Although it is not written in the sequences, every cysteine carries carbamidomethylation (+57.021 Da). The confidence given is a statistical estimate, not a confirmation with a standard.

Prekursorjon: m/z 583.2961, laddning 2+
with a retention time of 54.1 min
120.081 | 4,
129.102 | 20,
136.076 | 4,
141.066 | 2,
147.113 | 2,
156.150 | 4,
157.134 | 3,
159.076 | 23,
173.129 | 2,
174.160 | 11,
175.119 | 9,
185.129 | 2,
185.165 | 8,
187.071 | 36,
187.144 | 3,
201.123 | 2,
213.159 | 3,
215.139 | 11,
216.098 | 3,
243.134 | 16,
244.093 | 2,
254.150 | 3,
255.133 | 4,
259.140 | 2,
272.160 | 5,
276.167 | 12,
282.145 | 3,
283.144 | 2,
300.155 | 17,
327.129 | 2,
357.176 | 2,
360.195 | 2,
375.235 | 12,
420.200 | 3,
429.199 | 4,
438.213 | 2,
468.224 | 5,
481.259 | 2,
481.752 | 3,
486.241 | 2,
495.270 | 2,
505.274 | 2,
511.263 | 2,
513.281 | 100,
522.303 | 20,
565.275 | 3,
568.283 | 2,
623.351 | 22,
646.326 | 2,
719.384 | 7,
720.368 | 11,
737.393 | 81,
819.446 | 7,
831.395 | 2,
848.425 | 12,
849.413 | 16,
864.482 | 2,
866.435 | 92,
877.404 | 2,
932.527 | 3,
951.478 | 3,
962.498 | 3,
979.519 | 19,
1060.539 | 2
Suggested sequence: DALENTFVTR
P(correct): 0.99
Also possible: none
Modifications: none
Theoretical neutral mass: 1164.5775 Da
Precursor error: +0.1 ppm
Explained intensity: 68%
Bond coverage: 8 of 9
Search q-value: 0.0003
Neutral mass: 1164.578 Da
Order not fixed by the main ion series: D1-A2
Labelled peaks: 120.081 is Imm-F, 157.134 is AL-CO internal, 159.076 is a2, 173.129 is VT-CO internal, 175.119 is y1, 185.129 is AL internal, 187.071 is b2, 201.123 is VT internal, 215.139 is LE-CO internal, 216.098 is NT internal, 243.134 is LE internal, 244.093 is EN internal, 259.140 is y2-NH3, 272.160 is a3, 276.167 is y2, 282.145 is b3-H2O, 300.155 is b3, 357.176 is LEN internal, 360.195 is y6-H2O 2+, 375.235 is y3, 429.199 is b4, 481.259 is y8-H2O 2+, 481.752 is y8-NH3 2+, 505.274 is y4-NH3, 522.303 is y4, 623.351 is y5, 719.384 is y6-H2O, 720.368 is y6-NH3, 737.393 is y6, 848.425 is y7-H2O, 849.413 is y7-NH3, 866.435 is y7, 962.498 is y8-NH3, 979.519 is y8

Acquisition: Sample: Candida albicans. The sample: strain: SC5314; material: biofilm-derived extracellular vesicles; medium: RPMI 1640 with HEPES; time: 48 h biofilm growth. Protease: trypsin. Instrument used: Q Exactive HF.